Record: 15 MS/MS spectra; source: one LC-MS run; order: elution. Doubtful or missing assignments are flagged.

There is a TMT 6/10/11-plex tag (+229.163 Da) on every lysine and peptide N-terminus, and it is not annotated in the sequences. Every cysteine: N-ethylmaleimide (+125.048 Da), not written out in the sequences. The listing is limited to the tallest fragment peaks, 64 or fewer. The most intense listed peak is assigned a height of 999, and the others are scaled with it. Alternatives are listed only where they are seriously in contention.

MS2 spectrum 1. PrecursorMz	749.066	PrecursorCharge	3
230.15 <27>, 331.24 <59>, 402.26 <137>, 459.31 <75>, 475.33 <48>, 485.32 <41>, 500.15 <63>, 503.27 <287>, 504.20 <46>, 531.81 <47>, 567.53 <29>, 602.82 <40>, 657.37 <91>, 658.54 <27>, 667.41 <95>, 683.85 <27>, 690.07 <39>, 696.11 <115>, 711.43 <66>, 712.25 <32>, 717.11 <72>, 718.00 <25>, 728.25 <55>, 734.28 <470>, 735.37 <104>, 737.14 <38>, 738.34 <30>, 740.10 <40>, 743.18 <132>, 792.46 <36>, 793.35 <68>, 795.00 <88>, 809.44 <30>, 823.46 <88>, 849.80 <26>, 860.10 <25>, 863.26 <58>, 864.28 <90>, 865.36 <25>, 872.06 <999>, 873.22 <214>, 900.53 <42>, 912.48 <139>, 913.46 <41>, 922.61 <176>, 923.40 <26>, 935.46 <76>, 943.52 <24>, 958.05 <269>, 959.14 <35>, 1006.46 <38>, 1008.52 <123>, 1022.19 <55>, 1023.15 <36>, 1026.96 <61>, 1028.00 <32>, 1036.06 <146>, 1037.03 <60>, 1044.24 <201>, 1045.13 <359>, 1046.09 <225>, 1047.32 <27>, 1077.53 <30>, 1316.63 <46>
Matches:
1) TATPGPGTPAAAAAAGPRPCR | 99%
Identified fragments:
y18^2+	872.06
b3	503.27
y20^2+	958.05
y19^2+	922.61
b20^2+	1036.06
b8	912.48
b2	402.26
precursor-18^3+	743.18
y13^2+	667.41
b5	657.37
y7-17 or b18-18^2+	864.28
y16^2+	795.00
y17^2+	823.46
y8-17	935.46
y3	500.15
b1	331.24
a3	475.33
b3 isotope	504.20
b3-18	485.32
b8 isotope	913.46
y9-17	1006.46
y6-18	792.46
b5 isotope	658.54

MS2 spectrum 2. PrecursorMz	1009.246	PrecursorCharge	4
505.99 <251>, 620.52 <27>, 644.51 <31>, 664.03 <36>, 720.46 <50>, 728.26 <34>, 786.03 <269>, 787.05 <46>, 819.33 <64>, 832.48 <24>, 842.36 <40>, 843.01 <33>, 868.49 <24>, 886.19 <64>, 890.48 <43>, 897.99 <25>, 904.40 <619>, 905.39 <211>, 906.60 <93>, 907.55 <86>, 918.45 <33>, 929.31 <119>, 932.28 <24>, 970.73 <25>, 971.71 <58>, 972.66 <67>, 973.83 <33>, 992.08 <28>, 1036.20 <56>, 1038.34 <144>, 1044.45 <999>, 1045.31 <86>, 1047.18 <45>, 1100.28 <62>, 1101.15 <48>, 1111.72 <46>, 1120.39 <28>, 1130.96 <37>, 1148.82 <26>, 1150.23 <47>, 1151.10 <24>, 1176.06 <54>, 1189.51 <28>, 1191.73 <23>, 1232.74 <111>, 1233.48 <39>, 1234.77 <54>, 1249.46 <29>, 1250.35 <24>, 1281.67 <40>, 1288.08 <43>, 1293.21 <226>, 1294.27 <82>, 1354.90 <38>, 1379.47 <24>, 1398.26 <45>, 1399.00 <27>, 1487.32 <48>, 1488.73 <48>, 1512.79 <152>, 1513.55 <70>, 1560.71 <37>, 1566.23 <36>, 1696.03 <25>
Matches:
1) GKPGPDTQSEDIEEEEVKEETDPSEEESAR | 99%
Identified fragments:
b22^3+	1044.45
y8	904.40
b11^2+	786.03
b6^2+	505.99
y8 isotope	905.39
y24^2+	1512.79
b19^3+	929.31
y19^2+	1232.74
b15^2+	1036.20
y18^2+	1176.06
y6	720.46
b17^2+	1150.23
y22^2+	1398.26
y21^2+	1354.90
b9^2+	664.03
b2	644.51
y11	1249.46
y10	1120.39
b8^2+	620.52
y28^2+	1696.03
y11 isotope	1250.35
y13^2+	868.49

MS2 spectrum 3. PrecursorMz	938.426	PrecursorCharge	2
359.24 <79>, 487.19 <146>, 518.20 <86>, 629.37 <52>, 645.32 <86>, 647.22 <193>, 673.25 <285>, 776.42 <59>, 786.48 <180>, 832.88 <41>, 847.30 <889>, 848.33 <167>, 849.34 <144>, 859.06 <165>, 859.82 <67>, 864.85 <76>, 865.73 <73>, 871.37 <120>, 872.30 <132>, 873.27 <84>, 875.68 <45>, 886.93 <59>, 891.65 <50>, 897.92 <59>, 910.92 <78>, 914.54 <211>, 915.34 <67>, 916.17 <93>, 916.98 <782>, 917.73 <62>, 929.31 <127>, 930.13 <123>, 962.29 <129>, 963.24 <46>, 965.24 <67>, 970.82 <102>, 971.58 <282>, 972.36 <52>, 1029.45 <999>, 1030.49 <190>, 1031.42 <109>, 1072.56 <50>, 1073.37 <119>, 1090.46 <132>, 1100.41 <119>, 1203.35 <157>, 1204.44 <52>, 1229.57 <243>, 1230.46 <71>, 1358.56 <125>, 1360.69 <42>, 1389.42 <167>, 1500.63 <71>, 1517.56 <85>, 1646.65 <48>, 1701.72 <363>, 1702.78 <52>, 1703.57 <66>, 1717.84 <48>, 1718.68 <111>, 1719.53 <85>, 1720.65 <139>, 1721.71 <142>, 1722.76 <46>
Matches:
1) EQWIQDAEECDR | 99%
Identified fragments:
b6	1029.45
y6	847.30
b11	1701.72
b3	673.25
b8	1229.57
b5	914.54
y4	647.22
b6 isotope	1030.49
b4	786.48
y10	1389.42
y6 isotope	848.33
y9	1203.35
b2	487.19
y8	1090.46
y7	962.29
precursor-18^2+	929.31
b9	1358.56
y8-17	1073.37
b7	1100.41
a3	645.32
y3	518.20
y11	1517.56
b1	359.24
y11-17	1500.63
b8 isotope	1230.46
b5 isotope	915.34
y5	776.42
b11 isotope	1702.78
y9 isotope	1204.44
a7	1072.56
y7 isotope	963.24

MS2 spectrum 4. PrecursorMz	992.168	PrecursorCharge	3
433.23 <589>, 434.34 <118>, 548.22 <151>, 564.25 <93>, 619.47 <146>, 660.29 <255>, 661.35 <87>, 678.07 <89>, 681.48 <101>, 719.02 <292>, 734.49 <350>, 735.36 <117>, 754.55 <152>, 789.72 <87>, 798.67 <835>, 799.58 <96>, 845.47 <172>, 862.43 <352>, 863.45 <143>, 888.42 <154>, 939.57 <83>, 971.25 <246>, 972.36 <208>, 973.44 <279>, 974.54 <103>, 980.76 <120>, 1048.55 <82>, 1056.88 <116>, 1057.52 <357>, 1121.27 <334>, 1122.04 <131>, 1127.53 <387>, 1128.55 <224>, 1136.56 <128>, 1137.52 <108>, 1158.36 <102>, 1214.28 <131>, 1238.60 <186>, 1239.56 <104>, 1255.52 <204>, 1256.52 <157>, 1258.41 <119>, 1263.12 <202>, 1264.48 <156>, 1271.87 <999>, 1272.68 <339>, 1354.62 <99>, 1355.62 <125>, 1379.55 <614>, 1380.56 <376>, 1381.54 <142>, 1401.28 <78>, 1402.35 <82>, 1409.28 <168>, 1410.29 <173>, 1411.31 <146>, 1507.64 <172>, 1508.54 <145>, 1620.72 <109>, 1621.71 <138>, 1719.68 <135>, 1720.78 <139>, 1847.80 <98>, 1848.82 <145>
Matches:
1) TETVCTFQDGALVQHQQWDGK | 99%
Identified fragments:
b19^2+	1271.87
y12^2+	798.67
b9	1379.55
y2	433.23
y7	1127.53
b9 isotope	1380.56
y5	862.43
y10^2+ or y4	734.49
b17^2+	1121.27
b10^2+	719.02
y6-17	973.44
b4	660.29
y7 isotope	1128.55
y8	1255.52
y8-17	1238.60
b11	1507.64
y5-17	845.47
y8 isotope	1256.52
b8	1264.48
b5	888.42
b11^2+	754.55
y3	548.22
b11 isotope	1508.54
y5 isotope	863.45
b13 isotope	1720.78
b13	1719.68
b18^2+	1214.28
b7	1136.56
y19^2+	1258.41
y2 isotope	434.34
b16^2+	1056.88
b12	1620.72
b7 isotope	1137.52
y8-17 isotope	1239.56
y6-17 isotope	974.54
y17^2+	1158.36
y9	1354.62
b14	1847.80
y7^2+	564.25
y9^2+	678.07
b4 isotope	661.35

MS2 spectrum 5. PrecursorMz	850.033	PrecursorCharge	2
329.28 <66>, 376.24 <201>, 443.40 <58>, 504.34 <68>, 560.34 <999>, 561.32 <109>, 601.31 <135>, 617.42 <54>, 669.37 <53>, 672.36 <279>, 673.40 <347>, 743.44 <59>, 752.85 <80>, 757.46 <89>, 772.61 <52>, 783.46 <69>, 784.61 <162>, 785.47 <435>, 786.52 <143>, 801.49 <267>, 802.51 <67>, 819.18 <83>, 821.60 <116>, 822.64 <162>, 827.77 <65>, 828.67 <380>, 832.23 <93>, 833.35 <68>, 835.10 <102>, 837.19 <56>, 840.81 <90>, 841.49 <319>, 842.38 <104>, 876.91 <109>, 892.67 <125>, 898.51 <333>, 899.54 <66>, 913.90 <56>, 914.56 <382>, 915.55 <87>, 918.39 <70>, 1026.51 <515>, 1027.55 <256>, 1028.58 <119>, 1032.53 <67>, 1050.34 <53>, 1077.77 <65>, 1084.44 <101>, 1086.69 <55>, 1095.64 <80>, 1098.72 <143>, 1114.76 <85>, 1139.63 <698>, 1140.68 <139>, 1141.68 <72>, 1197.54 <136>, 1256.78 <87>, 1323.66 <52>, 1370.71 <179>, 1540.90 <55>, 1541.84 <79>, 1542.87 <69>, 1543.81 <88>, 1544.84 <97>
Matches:
1) VNGTAIIQLPSK | 99%
Identified fragments:
y3	560.34
b9	1139.63
b8	1026.51
b6	785.47
y6	914.56
y4	673.40
b7	898.51
b5	672.36
y5	801.49
y1	376.24
y11	1370.71
b6 isotope	786.52
y8	1098.72
b9 isotope	1140.68
b4	601.31
y3 isotope	561.32
precursor-18^2+	840.81
a6	757.46
y6 isotope	915.55
y10	1256.78
y5-18	783.46
y5 isotope	802.51
b1	329.28
b7 isotope	899.54
b2	443.40
b11	1323.66

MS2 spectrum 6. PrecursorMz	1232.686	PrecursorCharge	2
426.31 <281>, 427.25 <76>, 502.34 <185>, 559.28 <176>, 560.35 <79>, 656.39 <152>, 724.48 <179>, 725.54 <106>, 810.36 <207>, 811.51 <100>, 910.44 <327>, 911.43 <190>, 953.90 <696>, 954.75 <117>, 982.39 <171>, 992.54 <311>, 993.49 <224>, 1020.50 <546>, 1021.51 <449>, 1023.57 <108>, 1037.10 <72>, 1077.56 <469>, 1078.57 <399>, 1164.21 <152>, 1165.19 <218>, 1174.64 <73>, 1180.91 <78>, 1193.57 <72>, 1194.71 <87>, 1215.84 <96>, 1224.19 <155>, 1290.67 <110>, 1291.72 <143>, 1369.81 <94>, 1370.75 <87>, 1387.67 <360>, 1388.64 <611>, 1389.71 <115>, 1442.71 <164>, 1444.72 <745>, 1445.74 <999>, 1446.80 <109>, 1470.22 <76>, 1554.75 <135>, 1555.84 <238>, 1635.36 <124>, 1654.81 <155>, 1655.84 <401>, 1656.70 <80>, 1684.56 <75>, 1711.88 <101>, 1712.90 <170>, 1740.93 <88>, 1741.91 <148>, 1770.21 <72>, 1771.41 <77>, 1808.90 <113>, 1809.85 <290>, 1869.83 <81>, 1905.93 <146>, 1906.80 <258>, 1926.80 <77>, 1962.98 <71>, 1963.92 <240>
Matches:
1) GSQGPPGPIGPPGLIGEQGIPGPR | 99%
Identified fragments:
y15	1444.72
y20^2+	953.90
b9	1020.50
b10	1077.56
b9 isotope	1021.51
b10 isotope	1078.57
y14	1387.67
y9	910.44
a9	992.54
y4	426.31
b7	810.36
y9 isotope	911.43
b3	502.34
y7	724.48
b4	559.28
a17	1712.90
y17	1654.81
b5	656.39
y20	1905.93
b15	1554.75
y19	1808.90
y13	1290.67
y10	1023.57
y7 isotope	725.54
y18	1711.88
b7 isotope	811.51
y14-18	1369.81
b17	1740.93
b4 isotope	560.35
y4 isotope	427.25
b11	1174.64
y12	1193.57
y22-18^2+	1037.10
y21	1962.98

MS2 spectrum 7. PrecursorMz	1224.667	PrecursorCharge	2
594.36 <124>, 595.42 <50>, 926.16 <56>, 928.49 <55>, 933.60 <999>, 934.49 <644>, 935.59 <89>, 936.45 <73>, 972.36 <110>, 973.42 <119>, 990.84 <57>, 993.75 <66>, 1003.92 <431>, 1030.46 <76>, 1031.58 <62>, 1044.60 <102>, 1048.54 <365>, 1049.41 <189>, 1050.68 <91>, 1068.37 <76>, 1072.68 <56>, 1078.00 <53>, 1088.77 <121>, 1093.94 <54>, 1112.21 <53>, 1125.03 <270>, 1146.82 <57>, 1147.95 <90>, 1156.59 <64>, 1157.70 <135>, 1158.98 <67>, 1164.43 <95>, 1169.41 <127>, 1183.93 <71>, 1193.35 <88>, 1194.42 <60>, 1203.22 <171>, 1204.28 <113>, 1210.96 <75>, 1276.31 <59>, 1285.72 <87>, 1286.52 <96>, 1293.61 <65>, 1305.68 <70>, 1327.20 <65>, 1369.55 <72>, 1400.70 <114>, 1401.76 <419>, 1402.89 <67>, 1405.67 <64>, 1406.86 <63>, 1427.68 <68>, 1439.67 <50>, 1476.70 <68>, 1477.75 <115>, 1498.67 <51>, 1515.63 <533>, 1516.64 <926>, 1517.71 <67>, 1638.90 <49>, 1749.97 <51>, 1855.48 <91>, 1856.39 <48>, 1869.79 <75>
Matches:
1) TVLEHYALEDDPLEAFK | 90%
Identified fragments:
y6	933.60
y6 isotope	934.49
b11	1515.63
y7	1048.54
y7 isotope	1049.41
y3	594.36
b10	1400.70
b6	972.36
y16-18^2+	1050.68
b9	1285.72
y7-18	1030.46
y11	1476.70
y10	1405.67
b8	1156.59
y10 isotope	1406.86
b11-17	1498.67
y3 isotope	595.42

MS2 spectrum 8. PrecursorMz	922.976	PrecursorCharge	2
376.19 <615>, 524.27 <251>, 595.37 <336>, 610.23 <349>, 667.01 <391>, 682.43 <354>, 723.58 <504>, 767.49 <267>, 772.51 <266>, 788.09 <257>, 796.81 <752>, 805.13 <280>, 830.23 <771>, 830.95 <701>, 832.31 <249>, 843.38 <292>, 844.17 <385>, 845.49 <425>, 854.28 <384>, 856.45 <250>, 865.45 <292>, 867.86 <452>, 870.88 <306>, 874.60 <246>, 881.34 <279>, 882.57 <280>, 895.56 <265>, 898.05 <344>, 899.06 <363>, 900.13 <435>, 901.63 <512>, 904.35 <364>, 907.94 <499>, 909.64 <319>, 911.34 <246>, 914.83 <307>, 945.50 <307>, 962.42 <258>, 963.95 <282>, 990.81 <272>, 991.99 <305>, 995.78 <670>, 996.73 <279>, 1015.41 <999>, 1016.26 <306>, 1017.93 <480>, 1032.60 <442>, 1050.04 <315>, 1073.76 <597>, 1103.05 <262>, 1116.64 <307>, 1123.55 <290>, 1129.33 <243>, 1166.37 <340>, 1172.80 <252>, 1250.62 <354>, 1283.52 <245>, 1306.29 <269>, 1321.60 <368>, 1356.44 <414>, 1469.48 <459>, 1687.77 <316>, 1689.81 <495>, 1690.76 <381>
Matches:
1) MYASMSDCLIK | 99%
Identified fragments:
b7	1015.41
y4	830.23
y1	376.19
b10	1469.48
y6	1032.60
b9	1356.44
y9	1321.60
y8	1250.62
b4	682.43
b3	595.37
y5	945.50
b7 isotope	1016.26
b2	524.27

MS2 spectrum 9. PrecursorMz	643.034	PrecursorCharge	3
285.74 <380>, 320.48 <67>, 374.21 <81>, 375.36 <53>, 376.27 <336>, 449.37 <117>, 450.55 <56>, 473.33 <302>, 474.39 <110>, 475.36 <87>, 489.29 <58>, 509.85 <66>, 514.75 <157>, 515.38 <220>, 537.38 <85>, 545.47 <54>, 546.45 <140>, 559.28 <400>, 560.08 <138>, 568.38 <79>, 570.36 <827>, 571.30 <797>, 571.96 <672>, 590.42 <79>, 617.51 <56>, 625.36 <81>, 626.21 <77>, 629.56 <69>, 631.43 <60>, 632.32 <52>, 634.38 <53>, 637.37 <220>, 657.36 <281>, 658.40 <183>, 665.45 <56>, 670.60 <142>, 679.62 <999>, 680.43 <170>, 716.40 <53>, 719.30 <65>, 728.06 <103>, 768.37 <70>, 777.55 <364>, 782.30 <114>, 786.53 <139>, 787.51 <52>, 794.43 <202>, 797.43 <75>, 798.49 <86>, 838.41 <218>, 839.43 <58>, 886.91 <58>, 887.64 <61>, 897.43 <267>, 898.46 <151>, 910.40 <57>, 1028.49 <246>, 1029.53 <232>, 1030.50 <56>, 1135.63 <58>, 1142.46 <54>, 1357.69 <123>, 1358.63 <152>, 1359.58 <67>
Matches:
1) QICVVMLESPPK | 99%
Identified fragments:
b9^2+	679.62
y3	570.36
y3^2+	285.74
y1	376.27
y2	473.33
y4	657.36
b5	897.43
b6	1028.49
precursor-18^3+	637.37
b6^2+	514.75
b5 isotope	898.46
b9-18^2+	670.60
y5	786.53
b9	1357.69
b5^2+	449.37
y2 isotope	474.39
b10^2+	728.06
b4	798.49
y5 isotope	787.51

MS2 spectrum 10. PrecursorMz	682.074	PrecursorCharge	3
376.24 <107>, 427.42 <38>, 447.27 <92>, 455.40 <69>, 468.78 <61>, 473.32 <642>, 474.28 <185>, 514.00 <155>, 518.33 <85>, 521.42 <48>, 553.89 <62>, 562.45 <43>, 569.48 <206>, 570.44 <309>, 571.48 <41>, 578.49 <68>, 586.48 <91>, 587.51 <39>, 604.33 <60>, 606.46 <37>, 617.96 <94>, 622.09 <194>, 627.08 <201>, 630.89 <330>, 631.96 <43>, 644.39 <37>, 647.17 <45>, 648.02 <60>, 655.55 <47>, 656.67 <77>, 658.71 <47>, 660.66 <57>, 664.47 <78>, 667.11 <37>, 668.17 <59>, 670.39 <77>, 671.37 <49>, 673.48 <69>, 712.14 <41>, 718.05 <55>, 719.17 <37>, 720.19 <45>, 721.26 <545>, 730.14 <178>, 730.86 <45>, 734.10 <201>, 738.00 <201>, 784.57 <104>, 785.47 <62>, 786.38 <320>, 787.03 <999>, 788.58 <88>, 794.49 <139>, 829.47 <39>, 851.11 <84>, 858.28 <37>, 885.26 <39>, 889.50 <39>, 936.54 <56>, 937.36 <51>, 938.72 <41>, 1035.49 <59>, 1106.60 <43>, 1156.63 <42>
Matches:
1) LEEQVLTISSEIPK | 98%
Identified fragments:
y12^2+	787.03
y2	473.32
b11-18^2+	721.26
b12^2+	786.38
b8-18^2+ or y3-17	569.48
b9^2+	622.09
y2 isotope	474.28
b11^2+	730.14
y1	376.24
y5-18	784.57
y3	586.48
b8^2+	578.49
y6	889.50
y3 isotope	587.51

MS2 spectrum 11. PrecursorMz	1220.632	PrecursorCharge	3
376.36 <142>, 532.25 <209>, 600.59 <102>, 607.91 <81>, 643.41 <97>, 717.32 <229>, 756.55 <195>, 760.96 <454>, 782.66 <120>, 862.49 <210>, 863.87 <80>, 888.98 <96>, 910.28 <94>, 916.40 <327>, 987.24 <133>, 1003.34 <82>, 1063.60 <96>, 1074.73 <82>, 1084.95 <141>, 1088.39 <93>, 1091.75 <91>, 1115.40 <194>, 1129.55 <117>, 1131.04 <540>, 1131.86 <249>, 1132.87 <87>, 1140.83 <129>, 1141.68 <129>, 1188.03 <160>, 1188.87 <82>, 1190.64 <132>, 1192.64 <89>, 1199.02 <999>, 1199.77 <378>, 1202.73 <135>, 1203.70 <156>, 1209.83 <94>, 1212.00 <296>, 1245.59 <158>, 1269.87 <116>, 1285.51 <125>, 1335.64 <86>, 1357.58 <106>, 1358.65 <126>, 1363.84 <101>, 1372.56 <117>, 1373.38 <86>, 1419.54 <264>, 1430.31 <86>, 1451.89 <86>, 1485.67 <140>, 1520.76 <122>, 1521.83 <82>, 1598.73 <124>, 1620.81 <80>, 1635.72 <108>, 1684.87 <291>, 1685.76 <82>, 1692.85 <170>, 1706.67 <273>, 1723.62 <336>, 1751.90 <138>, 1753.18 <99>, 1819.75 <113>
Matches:
1) DQAQEDAQVAAEILEIADTPSGDKTSLETR | 90%
Identified fragments:
y12^2+	760.96
b6	916.40
y14	1706.67
y11	1419.54
y7^2+	532.25
b8	1115.40
b28^2+	1692.85
y20^2+	1188.03
b12	1485.67
b7	987.24
b10	1285.51
b13	1598.73
y12	1520.76
y24^2+	1372.56
y15	1819.75
y13	1635.72
y24-18^2+	1363.84
y7	1063.60
y15^2+	910.28
y18^2+	1088.39
y25^2+	1430.31
y12 isotope	1521.83

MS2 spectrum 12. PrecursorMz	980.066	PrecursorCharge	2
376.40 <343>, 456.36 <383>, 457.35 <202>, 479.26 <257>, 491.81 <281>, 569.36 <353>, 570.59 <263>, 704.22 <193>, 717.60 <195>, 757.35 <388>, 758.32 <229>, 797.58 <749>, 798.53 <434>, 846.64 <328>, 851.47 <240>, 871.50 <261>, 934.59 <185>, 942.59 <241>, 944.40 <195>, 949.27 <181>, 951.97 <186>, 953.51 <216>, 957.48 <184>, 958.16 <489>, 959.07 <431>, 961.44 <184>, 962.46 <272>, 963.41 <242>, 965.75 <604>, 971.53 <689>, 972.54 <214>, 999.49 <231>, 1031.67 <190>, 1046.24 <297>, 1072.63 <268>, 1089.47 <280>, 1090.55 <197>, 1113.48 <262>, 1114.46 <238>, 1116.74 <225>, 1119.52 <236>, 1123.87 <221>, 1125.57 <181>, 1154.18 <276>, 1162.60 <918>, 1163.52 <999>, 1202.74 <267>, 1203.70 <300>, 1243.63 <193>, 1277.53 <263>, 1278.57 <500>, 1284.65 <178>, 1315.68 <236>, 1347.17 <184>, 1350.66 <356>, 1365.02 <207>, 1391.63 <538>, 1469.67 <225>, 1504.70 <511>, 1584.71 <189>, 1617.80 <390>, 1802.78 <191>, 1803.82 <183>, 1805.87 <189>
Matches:
1) LLLLDTQQESGMLLR | 90%
Identified fragments:
y10	1162.60
b5	797.58
precursor-18^2+	971.53
b5 isotope	798.53
b2	456.36
b3	569.36
y11	1277.53

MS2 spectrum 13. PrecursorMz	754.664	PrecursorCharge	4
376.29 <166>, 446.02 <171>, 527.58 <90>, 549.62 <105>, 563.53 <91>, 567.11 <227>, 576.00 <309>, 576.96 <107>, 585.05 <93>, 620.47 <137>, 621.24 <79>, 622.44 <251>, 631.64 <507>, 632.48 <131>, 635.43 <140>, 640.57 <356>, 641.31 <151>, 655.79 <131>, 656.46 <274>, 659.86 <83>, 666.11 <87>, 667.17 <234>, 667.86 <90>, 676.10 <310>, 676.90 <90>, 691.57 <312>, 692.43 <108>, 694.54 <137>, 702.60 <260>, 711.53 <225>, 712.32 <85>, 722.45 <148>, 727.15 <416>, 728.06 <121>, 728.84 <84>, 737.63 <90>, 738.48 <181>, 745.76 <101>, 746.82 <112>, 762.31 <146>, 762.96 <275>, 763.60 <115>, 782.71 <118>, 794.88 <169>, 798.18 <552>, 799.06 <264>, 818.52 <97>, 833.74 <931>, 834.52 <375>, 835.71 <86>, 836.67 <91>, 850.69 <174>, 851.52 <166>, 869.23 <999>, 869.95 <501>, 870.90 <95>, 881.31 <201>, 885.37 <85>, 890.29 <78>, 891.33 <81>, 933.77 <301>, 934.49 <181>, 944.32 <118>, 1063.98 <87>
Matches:
1) EAAAAAAAAVAAAAAAAAAAEPYPASGTTK | 90%
Identified fragments:
b20^2+	869.23
b19^2+	833.74
b18^2+	798.18
b16^2+	727.15
y10^2+	640.57
b15^2+	691.57
y11^2+	676.10
y9^2+	576.00
b21^2+	933.77
y1	376.29
y5	722.45
y4	635.43
y7	890.29

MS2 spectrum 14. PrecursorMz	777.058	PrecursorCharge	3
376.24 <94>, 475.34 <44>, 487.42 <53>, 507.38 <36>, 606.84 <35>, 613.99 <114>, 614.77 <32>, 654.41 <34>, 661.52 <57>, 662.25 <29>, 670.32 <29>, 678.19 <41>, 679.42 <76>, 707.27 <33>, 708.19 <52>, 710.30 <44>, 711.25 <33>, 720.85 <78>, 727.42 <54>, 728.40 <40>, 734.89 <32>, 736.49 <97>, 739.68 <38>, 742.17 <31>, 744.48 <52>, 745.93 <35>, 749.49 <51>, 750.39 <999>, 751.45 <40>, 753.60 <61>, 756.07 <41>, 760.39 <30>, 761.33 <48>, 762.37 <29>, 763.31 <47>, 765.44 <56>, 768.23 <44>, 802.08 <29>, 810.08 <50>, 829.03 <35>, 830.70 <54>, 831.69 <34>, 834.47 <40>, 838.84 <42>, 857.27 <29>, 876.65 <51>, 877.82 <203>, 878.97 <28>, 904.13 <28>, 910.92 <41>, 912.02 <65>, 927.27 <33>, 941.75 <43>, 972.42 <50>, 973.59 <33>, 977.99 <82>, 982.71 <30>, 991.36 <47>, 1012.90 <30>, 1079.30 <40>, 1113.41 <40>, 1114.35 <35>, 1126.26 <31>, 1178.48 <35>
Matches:
1) VADECIQIMGGM(ox)GFMK | 70%
2) VADECIQIMGGMGFM(ox)K | 20%
The site of the modification is ambiguous.
Identified fragments (first sequence):
b8^2+	613.99
b11^2+	736.49
y1	376.24
y7	972.42
b7	1113.41
y2	507.38
b7 isotope	1114.35
y3	654.41
y7 isotope	973.59

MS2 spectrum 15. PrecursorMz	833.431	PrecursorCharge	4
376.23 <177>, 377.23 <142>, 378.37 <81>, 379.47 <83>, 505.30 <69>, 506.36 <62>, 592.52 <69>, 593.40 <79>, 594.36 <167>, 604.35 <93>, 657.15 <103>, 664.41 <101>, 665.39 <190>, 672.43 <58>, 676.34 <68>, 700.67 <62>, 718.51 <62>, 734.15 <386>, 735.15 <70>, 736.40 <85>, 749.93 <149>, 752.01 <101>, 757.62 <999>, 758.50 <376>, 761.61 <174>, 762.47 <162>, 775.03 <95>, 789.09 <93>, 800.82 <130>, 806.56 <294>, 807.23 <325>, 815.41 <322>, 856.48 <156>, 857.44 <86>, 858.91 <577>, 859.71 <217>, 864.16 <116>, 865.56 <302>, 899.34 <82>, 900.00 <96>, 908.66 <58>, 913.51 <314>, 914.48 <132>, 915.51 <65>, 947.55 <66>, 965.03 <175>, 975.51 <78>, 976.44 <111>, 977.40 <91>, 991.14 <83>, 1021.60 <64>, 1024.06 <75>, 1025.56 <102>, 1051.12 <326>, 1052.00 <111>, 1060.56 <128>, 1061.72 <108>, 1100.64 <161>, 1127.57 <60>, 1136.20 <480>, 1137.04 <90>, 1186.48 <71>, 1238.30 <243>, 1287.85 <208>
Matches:
1) GSDDPDQIREGVLDAMGDVAFGVPSVIVSR | 90%
Identified fragments:
y7	757.62
b20^2+	1136.20
y7 isotope	758.50
b18^2+	1051.12
y9	913.51
b13^2+	806.56
b22^2+	1238.30
b23^2+	1287.85
b16^2+	965.03
b19^2+	1100.64
y8	856.48
b12^2+	749.93
y9 isotope	914.48
y10	1060.56
b14^2+	864.16
y10 isotope	1061.72
b4	604.35
y8 isotope	857.44
y7^2+	379.47
b15^2+	899.34

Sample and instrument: Derived from Mus musculus. Protein digestion was performed with trypsin. Spectra were recorded on LTQ Orbitrap Velos using CID fragmentation. Fragments were measured at unit resolution, so match them within 0.5 m/z.